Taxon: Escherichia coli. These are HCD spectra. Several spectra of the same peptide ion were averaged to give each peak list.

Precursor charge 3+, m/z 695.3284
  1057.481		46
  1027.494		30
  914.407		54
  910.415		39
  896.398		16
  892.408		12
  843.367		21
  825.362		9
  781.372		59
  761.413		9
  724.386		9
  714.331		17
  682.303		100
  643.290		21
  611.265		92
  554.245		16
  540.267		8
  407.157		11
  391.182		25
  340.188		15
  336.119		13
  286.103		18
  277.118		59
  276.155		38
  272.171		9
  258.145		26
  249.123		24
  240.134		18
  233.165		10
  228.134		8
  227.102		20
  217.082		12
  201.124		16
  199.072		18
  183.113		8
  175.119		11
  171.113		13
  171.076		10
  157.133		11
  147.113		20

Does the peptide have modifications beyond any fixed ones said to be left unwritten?
Yes, this peptide has deamidation on N1.

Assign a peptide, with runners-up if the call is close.
  N(+0.98)TSPEIAEAIFEVAGYDEK 99%

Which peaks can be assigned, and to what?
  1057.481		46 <y9>
  1027.494		30 <b10>
  914.407		54 <b9>
  910.415		39 <y8>
  896.398		16 <b9-H2O>
  892.408		12 <y8-H2O>
  843.367		21 <b8>
  825.362		9 <b8-H2O>
  781.372		59 <y7>
  761.413		9 <unknown>
  724.386		9 <unknown>
  714.331		17 <b7>
  682.303		100 <y6>
  643.290		21 <b6>
  611.265		92 <y5>
  554.245		16 <y4>
  540.267		8 <PEIAE internal>
  407.157		11 <AGYD internal>
  391.182		25 <y3>
  340.188		15 <PEI internal>
  336.119		13 <GYD internal>
  286.103		18 <b3-H2O>
  277.118		59 <FE internal>
  276.155		38 <y2>
  272.171		9 <unknown>
  258.145		26 <y2-H2O>
  249.123		24 <FE-CO internal>
  240.134		18 <unknown>
  233.165		10 <unknown>
  228.134		8 <VAG internal>
  227.102		20 <PE internal>
  217.082		12 <b2>
  201.124		16 <unknown>
  199.072		18 <b2-H2O>
  183.113		8 <unknown>
  175.119		11 <unknown>
  171.113		13 <VA internal>
  171.076		10 <unknown>
  157.133		11 <unknown>
  147.113		20 <y1>

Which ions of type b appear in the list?
b2, b6, b7, b8, b9 and b10.

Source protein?
Uncharacterized protein YccJ (yccJ, P0AB14), residues 19 to 37.

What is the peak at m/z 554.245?
The peak at m/z 554.245 is y4: the last 4 residues (YDEK), charge 1+.